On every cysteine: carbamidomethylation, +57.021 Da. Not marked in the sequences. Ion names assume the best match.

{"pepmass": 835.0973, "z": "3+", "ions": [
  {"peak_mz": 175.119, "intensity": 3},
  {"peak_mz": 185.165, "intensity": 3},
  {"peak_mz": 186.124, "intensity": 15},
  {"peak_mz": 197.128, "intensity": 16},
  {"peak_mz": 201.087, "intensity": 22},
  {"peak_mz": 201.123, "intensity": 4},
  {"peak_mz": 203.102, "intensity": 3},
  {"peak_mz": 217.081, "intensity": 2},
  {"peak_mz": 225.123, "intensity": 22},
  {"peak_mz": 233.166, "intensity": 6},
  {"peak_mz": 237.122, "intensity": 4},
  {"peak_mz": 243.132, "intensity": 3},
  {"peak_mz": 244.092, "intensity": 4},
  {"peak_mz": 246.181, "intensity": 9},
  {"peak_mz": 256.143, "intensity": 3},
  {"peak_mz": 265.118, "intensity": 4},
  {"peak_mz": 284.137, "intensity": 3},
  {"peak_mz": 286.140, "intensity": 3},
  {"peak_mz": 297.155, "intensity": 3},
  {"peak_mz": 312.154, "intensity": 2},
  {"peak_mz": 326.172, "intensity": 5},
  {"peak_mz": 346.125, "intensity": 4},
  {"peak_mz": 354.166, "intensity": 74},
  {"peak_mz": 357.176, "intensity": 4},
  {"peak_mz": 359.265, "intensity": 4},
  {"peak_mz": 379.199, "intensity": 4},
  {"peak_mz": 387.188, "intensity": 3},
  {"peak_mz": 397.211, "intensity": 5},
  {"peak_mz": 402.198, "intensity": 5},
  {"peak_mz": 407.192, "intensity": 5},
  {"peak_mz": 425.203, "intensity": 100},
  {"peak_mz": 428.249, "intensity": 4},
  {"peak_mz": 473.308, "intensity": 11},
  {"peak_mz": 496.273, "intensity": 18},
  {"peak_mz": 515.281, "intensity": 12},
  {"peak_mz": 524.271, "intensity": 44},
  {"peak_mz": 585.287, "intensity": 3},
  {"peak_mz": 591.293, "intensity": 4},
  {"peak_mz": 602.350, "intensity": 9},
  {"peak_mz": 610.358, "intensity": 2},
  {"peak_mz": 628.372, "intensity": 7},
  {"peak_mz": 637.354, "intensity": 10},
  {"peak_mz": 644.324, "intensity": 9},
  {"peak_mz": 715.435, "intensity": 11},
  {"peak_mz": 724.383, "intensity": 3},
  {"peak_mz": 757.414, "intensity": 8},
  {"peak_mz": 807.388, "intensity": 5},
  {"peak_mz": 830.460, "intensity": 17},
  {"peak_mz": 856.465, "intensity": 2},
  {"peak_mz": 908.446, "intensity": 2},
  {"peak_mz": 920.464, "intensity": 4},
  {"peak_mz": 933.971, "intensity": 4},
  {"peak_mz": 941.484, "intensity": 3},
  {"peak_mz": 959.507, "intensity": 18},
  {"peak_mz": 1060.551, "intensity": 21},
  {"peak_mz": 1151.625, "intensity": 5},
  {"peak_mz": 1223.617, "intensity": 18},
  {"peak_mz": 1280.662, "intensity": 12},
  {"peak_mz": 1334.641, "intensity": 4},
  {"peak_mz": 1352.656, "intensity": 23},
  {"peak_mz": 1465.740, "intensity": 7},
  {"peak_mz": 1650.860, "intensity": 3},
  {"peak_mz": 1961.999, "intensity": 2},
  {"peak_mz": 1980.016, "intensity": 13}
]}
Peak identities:
mz,ion
246.181,y(2)+ +VK
359.265,y(3)+ +L
473.308,y(4)+ +N
602.350,y(5)+ +E
715.435,y(6)+ +L
830.460,y(7)+ +D
959.507,y(8)+ +E
1060.551,y(9)+ +T
1223.617,y(10)+ +Y
1352.656,y(11)+ +E
1465.740,y(12)+ +I
1650.860,y(14)+ +GK
933.971,y(16)++ +SE
1980.016,y(17)+ +L
225.123,b(2)+ +[Gln->pyro-Glu]-QL
354.166,b(3)+ +E
425.203,b(4)+ +A
524.271,b(5)+ +V
637.354,b(6)+ +L
724.383,b(7)+ +S
1151.625,b(11)+
1280.662,b(12)+ +E
1334.641,y(11)-H2O+
1961.999,y(17)-H2O+
407.192,b(4)-H2O+
197.128,a(2)+
326.172,a(3)+
397.211,a(4)+
496.273,a(5)+
186.124,int GK
201.087,int EA
201.123,int LS
217.081,int SE
237.122,int YT-CO
243.132,int LE
244.092,int EN
265.118,int YT
346.125,int TED
357.176,int LEN
387.188,int LSEG
402.198,int SEGK
428.249,int EGKI
Likeliest peptide: [Gln->pyro-Glu]-QLEAVLSEGKIEYTEDLENLVK
Conf.: confident, 99%
Other possibilities: n/a
Modified residues: cyclisation to pyroglutamate on the N-terminus
Chemical formula: C111H179N25O40
Calculated mass: 2502.2741 Da
Precursor mass error: -1.6 ppm
Intensity explained: 86%

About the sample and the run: Sample organism: Verticillium dahliae JR2. Recorded for this sample: strain: JR2; material: mycelium; medium: potato dextrose medium; time: 5 days growth; extract: GFP-Trap pull-down eluate. Proteolytic enzyme: trypsin. Acquisition was done on Q Exactive HF. Peaks come from MaxQuant's processed lists, in which most multiply charged fragments are given as 1+.